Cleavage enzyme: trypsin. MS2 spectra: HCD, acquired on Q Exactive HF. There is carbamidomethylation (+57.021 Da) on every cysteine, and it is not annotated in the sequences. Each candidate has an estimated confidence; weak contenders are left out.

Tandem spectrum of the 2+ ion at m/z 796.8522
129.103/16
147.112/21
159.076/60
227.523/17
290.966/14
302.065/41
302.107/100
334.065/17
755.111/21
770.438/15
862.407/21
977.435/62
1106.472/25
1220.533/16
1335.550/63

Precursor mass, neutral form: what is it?
Neutral mass = 2 × (m/z − 1.00728) = 1591.690 Da.

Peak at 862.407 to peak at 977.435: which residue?
Between the peaks lies a gap of 115.028, matching aspartate (D), for which the residue mass is 115.027.

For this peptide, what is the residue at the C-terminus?
It is lysine (K).

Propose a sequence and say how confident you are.
SAVDNEDSEQEELK
Reliability: high, 99%

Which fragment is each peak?
  147.112 y1
  862.407 y7
  977.435 y8
  1106.472 y9
  1220.533 y10
  1335.550 y11
  159.076 b2
  129.103 y1-H2O

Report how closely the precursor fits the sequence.
The error is +3.1 ppm relative to the theoretical m/z of 796.8497.